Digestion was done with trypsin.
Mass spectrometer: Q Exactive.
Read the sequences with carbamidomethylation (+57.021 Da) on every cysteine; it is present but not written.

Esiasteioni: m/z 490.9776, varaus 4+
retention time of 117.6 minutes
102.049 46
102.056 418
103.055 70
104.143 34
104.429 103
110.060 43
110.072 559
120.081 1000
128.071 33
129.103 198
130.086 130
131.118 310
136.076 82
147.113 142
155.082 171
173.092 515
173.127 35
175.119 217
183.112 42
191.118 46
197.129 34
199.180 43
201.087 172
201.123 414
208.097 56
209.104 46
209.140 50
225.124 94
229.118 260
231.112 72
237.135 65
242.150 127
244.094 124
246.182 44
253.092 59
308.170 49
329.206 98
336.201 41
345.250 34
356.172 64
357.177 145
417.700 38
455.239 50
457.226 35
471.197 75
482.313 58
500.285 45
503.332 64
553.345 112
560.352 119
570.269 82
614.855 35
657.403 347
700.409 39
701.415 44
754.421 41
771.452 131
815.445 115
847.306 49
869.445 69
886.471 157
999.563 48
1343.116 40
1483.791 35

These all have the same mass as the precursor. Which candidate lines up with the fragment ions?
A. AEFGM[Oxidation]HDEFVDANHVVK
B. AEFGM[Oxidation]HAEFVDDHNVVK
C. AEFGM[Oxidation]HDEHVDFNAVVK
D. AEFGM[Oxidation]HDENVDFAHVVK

The answer is D, AEFGM[Oxidation]HDENVDFAHVVK.

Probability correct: 99%
Identified fragments: {"102.056": "E immonium", "110.072": "H immonium", "120.081": "F immonium", "129.103": "y1-H2O+", "130.086": "y1-NH3+", "147.113": "y1+", "173.092": "a2+", "173.127": "y3++", "201.087": "b2+", "246.182": "y2+", "308.170": "internal AHV", "345.250": "y3+", "356.172": "internal FAH", "455.239": "internal FAHV", "471.197": "internal DFAH", "482.313": "y4+", "553.345": "y5+", "700.409": "y6+", "815.445": "y7+"}
Probably co-isolated: LQDLLDNPGSLKR [z=3] - y1+ 175.119, b2+ 242.150, b3+ 357.177, y4+ 503.332, y5+ 560.352, y6+ 657.403, y7+ 771.452, y8+ 886.471, y9+ 999.563